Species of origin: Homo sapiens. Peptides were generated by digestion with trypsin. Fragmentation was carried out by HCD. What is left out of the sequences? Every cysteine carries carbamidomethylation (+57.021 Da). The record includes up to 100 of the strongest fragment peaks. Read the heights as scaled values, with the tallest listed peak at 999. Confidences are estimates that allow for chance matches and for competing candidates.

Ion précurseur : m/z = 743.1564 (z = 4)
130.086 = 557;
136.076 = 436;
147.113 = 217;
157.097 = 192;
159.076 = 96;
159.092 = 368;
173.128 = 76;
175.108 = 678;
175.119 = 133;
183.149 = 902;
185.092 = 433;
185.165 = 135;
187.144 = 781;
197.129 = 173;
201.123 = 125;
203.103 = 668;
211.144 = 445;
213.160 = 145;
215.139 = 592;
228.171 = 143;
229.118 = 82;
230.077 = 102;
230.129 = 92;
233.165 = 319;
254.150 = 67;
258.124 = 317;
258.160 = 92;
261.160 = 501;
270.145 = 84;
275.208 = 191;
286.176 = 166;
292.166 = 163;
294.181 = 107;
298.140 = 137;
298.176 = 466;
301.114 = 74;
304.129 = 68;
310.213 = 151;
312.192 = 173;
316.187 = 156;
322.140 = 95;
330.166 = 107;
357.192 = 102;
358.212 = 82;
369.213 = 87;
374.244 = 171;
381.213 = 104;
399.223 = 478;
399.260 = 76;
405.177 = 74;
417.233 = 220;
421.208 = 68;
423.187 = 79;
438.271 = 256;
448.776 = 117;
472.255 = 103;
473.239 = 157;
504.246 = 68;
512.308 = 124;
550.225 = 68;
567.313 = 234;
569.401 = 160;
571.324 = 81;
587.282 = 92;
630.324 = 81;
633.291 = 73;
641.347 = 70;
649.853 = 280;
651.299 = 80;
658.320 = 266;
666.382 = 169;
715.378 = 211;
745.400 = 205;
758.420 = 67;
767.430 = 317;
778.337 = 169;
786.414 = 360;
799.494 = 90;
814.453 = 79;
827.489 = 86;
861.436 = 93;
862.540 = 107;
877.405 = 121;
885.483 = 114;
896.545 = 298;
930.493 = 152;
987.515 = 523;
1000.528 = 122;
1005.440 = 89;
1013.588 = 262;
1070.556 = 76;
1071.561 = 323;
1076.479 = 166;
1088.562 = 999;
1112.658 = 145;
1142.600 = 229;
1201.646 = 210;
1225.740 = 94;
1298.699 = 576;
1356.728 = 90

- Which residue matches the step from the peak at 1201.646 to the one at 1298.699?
  gap=97.053; residue=proline (P); residue mass=97.053

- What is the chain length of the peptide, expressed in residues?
  A total of 27 residues.

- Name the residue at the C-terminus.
  It is lysine (K).

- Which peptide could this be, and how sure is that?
  TTITIAWVKPLFDGGAPITGYTVEYKK
Certainty: high, 99%
Not ruled out: nothing close

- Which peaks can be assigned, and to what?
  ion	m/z
y1-NH3	130.086
immonium Y	136.076
y1	147.113
int. TG	159.076
immonium W	159.092
int. TV-CO	173.128
a2	175.108
int. PL-CO	183.149
b2-H2O	185.092
int. TI-CO	187.144
int. TI-H2O	197.129
int. TV	201.123
b2	203.103
int. PL	211.144
int. TI	215.139
int. VK	228.171
int. VE	229.118
int. DGG	230.077
int. AW-CO	230.129
int. LF-CO	233.165
int. AW	258.124
int. LF	261.160
y2	275.208
int. TIA	286.176
int. YK	292.166
int. PIT-H2O	294.181
b3-H2O	298.176
int. DGGA	301.114
int. TGY-H2O	304.129
int. PIT	312.192
b3	316.187
int. TGY	322.140
int. TVE	330.166
int. AWV	357.192
int. PLF	358.212
int. PITG	369.213
b4-H2O	399.223
int. ITIA	399.260
b4	417.233
int. EYK	421.208
int. TGYT	423.187
y3	438.271
int. TIAW	472.255
int. PLFD	473.239
b5-H2O	512.308
y4	567.313
int. PLFDGG	587.282
y11²⁺	649.853
y5	666.382
y6	767.430
y24³⁺	885.483
y7	930.493
y8	987.515
y9-H2O	1070.556
y9	1088.562
y10	1201.646
y11	1298.699

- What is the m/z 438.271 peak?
  The peak at m/z 438.271 is y3: the last 3 residues (YKK), charge 1+.

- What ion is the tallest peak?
  The ion y9 accounts for m/z 1088.562: the last 9 residues (TGYTVEYKK), charge 1+.